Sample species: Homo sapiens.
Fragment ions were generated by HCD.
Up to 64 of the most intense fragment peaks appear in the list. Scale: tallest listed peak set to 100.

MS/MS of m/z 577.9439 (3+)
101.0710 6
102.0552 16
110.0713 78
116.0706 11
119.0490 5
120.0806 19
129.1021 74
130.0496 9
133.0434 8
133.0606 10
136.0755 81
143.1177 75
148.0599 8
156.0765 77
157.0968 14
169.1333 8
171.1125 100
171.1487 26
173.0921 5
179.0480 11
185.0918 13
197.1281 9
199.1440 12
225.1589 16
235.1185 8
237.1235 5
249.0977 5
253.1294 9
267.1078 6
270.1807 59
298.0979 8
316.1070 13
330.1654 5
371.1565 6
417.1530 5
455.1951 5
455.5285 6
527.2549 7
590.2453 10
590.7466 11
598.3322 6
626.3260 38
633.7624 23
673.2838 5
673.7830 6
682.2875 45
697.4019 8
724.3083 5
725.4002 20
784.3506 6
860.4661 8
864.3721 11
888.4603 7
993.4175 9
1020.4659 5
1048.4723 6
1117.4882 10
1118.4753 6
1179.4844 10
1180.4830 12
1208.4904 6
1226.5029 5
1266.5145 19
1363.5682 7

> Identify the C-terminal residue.
It is histidine (H).

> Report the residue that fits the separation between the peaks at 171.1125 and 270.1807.
Gap: 99.0682 | Match: valine (V) | Residue mass: 99.0684

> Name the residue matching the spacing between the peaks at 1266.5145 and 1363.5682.
Here the gap is 97.0537, a match for proline (P) with its residue mass of 97.0528.

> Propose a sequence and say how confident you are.
AVVVPSGQ[Deamidated]EQRYTC[Carbamidomethyl]H
Certainty: 98%

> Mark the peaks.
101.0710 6 immonium Q
102.0552 16 immonium E
110.0713 78 immonium H
116.0706 11 n/a
119.0490 5 n/a
120.0806 19 n/a
129.1021 74 n/a
130.0496 9 n/a
133.0434 8 immonium C(cam)
133.0606 10 n/a
136.0755 81 immonium Y
143.1177 75 a2
148.0599 8 n/a
156.0765 77 y1
157.0968 14 int(PS-CO)
169.1333 8 int(VP-CO)
171.1125 100 b2
171.1487 26 int(VV-CO)
173.0921 5 n/a
179.0480 11 n/a
185.0918 13 int(PS)
197.1281 9 int(VP)
199.1440 12 int(VV)
225.1589 16 n/a
235.1185 8 n/a
237.1235 5 n/a
249.0977 5 n/a
253.1294 9 n/a
267.1078 6 n/a
270.1807 59 b3
298.0979 8 y2-H2O
316.1070 13 y2
330.1654 5 n/a
371.1565 6 int(PSGQ[Deamidated])
417.1530 5 y3
455.1951 5 n/a
455.5285 6 n/a
527.2549 7 n/a
590.2453 10 y9^2
590.7466 11 y9^2 iso1
598.3322 6 n/a
626.3260 38 n/a
633.7624 23 y10^2
673.2838 5 y11-H2O^2
673.7830 6 y11-H2O^2 iso1
682.2875 45 y11^2
697.4019 8 n/a
724.3083 5 n/a
725.4002 20 n/a
784.3506 6 n/a
860.4661 8 n/a
864.3721 11 y6
888.4603 7 n/a
993.4175 9 y7
1020.4659 5 n/a
1048.4723 6 n/a
1117.4882 10 n/a
1118.4753 6 n/a
1179.4844 10 y9
1180.4830 12 y9 iso1
1208.4904 6 n/a
1226.5029 5 n/a
1266.5145 19 y10
1363.5682 7 y11

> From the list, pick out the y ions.
y1, y2, y3, y6, y7, y9, y10 and y11.

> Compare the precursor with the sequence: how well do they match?
theoretical_mz=577.9421; error=+3.0 ppm.